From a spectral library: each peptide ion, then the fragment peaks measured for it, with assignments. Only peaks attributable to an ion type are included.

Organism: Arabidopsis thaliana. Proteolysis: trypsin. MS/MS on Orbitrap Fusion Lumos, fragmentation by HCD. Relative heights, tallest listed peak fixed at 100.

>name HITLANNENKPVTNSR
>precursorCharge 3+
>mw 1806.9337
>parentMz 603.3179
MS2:
110.0711;24 (Imm-H)
175.1185;4 (y1)
187.1440;6 (internal IT-28)
215.1387;5 (internal IT)
223.1550;45 (a2)
243.1450;4 (internal NK)
251.1500;27 (b2)
262.1505;2 (y2)
337.1857;5 (y6(2+))
352.1969;4 (b3)
358.1336;2 (internal NNE)
376.1927;3 (y3)
447.2715;2 (b4-18)
460.2122;2 (y4-17)
465.2806;6 (b4)
477.2404;10 (y4)
514.2596;2 (y9-17(2+))
536.3185;7 (b5)
576.3089;6 (y5)
597.3121;3 (precursor-18(3+))
636.8143;5 (y11(2+))
650.3600;8 (b6)
656.3334;3 (y6-17)
663.8165;3 (y12-17(2+))
672.3336;8 (y12(2+))
673.3600;100 (y6)
720.3658;2 (y13-17(2+))
728.8767;7 (y13(2+))
764.4035;7 (b7)
770.3929;3 (y14-18(2+))
770.8873;7 (y14-17(2+))
779.3986;31 (y14(2+))
801.4532;9 (y7)
827.4350;2 (y15-17(2+))
835.9421;10 (y15(2+))
893.4413;6 (b8)
898.4659;2 (y8-17)
915.4926;12 (y8)
990.4630;2 (b9-17)
1007.4875;5 (b9)
1044.5392;4 (y9)
1158.5767;4 (y10)
1272.6294;3 (y11)
ID confidence: almost certain, 99%